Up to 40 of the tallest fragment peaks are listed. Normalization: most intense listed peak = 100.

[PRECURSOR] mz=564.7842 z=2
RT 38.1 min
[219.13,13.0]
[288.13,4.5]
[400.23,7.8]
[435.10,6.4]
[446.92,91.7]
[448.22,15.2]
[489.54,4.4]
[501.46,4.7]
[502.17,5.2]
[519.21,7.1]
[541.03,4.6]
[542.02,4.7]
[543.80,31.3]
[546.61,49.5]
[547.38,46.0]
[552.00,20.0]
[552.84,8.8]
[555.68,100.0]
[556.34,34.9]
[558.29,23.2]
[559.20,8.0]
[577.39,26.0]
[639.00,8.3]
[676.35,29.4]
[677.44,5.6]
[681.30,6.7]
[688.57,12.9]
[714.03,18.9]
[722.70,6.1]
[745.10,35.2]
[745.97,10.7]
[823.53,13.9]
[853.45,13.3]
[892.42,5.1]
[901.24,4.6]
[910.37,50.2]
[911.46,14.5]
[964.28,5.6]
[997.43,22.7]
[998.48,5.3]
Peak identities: 448.22: y4, 577.39: y5 +E, 676.35: y6 +V, 823.53: y7 +F, 910.37: y8 +S, 997.43: y9 +S, 219.13: b2 +MS, 552.00: b5 +SFV, 681.30: b6 +E, 892.42: y8-H2O, 446.92: y8-H2O++, 288.13: b3-H2O, 435.10: b4-H2O, 964.28: b9-H2O, 555.68: prec-H2O++, 552.84: b5 isotope, 677.44: y6 isotope, 911.46: y8 isotope, 998.48: y9 isotope
Peptide: MSSFVETTVK [99%]
Mods: none; Formula: C49H81N11O17S; Calculated mass: 1127.5533 Da; Share of listed intensity explained: 57%; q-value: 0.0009; Protein match: GMP synthase [glutamine-hydrolyzing] (guaA, A0A1M6A0E2); Observed mass: 1127.554 Da; Order taken from the database: T7-K10

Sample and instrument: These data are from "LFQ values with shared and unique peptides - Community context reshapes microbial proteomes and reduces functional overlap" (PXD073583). The sample: medium: YCFA medium. The protein sample was treated with trypsin for digestion. The fragments were produced by CID. Expect fragment mass errors of up to 0.5 m/z.